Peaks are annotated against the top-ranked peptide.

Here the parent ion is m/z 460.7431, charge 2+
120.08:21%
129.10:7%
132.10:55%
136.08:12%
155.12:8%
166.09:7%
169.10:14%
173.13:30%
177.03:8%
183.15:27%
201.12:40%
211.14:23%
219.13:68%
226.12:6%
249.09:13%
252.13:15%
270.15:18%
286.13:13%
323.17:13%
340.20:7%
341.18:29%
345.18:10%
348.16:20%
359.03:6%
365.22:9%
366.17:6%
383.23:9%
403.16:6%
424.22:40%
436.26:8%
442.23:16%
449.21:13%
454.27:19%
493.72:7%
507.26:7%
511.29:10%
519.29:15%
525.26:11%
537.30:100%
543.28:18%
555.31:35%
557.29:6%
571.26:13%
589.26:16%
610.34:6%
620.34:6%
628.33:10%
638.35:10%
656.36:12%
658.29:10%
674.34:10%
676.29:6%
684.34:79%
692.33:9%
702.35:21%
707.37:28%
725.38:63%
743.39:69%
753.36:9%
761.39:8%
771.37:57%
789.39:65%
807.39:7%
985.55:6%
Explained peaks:
132.10 → y1
169.10 → int. PA
183.15 → a2
201.12 → y2-H2O
211.14 → b2
219.13 → y2
249.09 → int. TM[+15.9949]
252.13 → int. PAT-H2O
270.15 → int. PAT
341.18 → int. PATA
345.18 → int. ATAT
348.16 → y3-H2O
365.22 → b4-H2O
366.17 → y3
383.23 → b4
436.26 → b5-H2O
442.23 → int. PATAT
449.21 → y4-H2O
454.27 → b5
537.30 → b6-H2O
555.31 → b6
589.26 → int. PATATM[+15.9949]
638.35 → b7-CH4SO
684.34 → b7-H2O
692.33 → y7-H2O
702.35 → b7
725.38 → b8-CH4SO
743.39 → y8-CH4SO
761.39 → a8
771.37 → b8-H2O
789.39 → b8
807.39 → y8
Possible peptides:
1. LPATATM[+15.9949]SL: 99%
Modified residues: oxidation on M7
Theoretical neutral mass: 919.4685 Da
Mass error: +3.4 ppm

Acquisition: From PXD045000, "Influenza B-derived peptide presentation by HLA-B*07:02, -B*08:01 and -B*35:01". Sampled organism(s): Homo sapiens. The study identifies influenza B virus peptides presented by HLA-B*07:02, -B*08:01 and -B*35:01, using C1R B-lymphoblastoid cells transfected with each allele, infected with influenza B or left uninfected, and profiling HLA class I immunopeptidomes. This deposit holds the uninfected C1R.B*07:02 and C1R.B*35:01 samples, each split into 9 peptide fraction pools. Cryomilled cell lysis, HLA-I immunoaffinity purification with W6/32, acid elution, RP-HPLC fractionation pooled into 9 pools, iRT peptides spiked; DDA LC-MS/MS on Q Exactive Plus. Experimental condition: strain: C1R.B*35:01; material: B-lymphoblastoid cells; genotype: transfected with HLA-B*35:01; treatment: uninfected; extract: HLA class I peptides immunopurified with W6/32 antibody; fraction: pool 8. The workflow contained no protease digestion step.